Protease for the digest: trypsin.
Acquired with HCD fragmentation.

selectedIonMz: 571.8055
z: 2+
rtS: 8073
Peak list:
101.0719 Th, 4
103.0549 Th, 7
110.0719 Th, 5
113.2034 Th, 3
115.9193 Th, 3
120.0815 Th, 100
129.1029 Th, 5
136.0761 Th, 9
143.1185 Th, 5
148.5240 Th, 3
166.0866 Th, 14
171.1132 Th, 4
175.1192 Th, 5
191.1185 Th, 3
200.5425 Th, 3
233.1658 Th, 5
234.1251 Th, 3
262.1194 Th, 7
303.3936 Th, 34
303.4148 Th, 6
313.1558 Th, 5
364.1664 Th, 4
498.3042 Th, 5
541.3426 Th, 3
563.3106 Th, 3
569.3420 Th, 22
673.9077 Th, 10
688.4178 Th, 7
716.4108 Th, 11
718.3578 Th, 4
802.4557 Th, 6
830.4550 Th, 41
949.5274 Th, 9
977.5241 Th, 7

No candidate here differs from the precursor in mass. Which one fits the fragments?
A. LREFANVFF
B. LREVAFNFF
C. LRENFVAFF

Result: B, LREVAFNFF.

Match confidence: 99%
Fragment assignments: 166.09 is y1, 313.16 is y2, 498.30 is b4, 569.34 is b5, 716.41 is b6, 830.46 is b7, 977.52 is b8, 688.42 is a6, 802.46 is a7, 949.53 is a8, 143.12 is int(VA-CO), 171.11 is int(VA), 234.13 is int(FN-CO), 262.12 is int(FN), 120.08 is immonium F